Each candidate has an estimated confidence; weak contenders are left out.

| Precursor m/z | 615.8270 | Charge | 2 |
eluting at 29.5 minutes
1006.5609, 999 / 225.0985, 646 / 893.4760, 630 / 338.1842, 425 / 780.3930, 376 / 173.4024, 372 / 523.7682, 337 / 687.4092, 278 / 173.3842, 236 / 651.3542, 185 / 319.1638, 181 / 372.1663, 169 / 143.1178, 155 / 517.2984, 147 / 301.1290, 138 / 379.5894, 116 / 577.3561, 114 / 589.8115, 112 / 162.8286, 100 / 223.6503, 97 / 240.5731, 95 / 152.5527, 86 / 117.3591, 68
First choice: SHLLEYLAQ[Deamidated]R (0.80)
Measured neutral mass: 1229.639 Da
Peak identities: 225.0985 = b2, 338.1842 = b3, 651.3542 = y5, 780.3930 = y6, 893.4760 = y7, 1006.5609 = y8

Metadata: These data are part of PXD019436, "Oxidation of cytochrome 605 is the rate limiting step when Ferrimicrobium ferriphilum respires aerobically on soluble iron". The sample was sourced from Ferrimicrobium acidiphilum DSM 19497. Recorded for this sample: run type: fraction series; strain: DSM 19497; material: cells; fraction: basic reverse phase fraction 10. Proteolysis was carried out with trypsin. Spectra were acquired by HCD fragmentation; the instrument was Orbitrap Fusion.